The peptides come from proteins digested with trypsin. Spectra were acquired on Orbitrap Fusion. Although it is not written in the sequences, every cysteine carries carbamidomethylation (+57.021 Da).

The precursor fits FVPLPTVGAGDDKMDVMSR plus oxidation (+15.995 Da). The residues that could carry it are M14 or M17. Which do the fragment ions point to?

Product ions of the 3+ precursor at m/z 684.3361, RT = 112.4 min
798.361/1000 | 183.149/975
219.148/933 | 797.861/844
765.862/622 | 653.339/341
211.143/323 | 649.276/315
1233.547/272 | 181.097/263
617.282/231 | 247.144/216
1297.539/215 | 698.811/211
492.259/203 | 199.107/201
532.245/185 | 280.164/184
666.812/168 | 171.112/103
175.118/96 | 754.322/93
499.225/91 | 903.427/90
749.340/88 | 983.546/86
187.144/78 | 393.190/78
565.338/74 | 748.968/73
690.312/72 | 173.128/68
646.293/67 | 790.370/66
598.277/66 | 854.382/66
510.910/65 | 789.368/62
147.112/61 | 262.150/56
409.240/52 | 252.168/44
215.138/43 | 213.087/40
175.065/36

Looking at y3 at 393.190 and y4 at 492.259, the match is with M14, not with M17. The site is M14, that is, FVPLPTVGAGDDKM[+15.9949]DVMSR.

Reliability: confident
Peak identities: 175.12 (y1); 219.15 (a2); 247.14 (b2); 262.15 (y2); 393.19 (y3); 492.26 (y4); 499.23 (y8(2+)); 617.28 (y12-CH4SO(2+)); 649.28 (y12(2+)); 666.81 (y13-CH4SO(2+)); 698.81 (y13(2+)); 749.34 (y14(2+)); 754.32 (y6); 765.86 (y15-CH4SO(2+)); 797.86 (y15(2+)); 798.36 (y15(2+) isotope); 1233.55 (y12-CH4SO); 1297.54 (y12)